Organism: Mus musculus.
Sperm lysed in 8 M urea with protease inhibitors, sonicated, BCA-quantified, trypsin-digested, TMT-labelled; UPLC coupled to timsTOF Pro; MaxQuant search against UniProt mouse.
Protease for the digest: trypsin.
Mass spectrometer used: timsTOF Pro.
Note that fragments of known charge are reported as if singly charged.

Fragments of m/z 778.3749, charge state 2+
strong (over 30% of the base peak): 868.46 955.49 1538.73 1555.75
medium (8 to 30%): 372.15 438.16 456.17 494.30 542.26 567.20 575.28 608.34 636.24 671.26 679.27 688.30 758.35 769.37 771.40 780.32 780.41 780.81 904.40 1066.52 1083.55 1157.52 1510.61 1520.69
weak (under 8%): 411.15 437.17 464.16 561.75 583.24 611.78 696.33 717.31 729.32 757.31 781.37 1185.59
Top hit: QENTQSPYNLAYK (99%)
Modified residues: none | Elemental formula: C68H102N18O24 | Calculated monoisotopic mass: 1554.7314 Da | Matched intensity: 55% | Bond coverage: 7 of 12 | Protein match: Renin receptor (Atp6ap2, Q9CYN9) | Protein positions: 286-298 | Organism: Mus musculus | Order not fixed by the main ion series: Q1-N3, L10-K13
Identified fragments: 494.30 y(4) | 608.34 y(5) +N | 771.40 y(6) +Y | 868.46 y(7) +P | 955.49 y(8) +S | 1083.55 y(9) +Q | 372.15 b(3) +QEN | 1066.52 y(9)-NH3 | 456.17 b(4)-NH3 | 583.24 b(5)-H2O | 671.26 b(6)-NH3 | 1157.52 b(10)-H2O | 769.37 precursor-H2O(2+) | 1555.75 precursor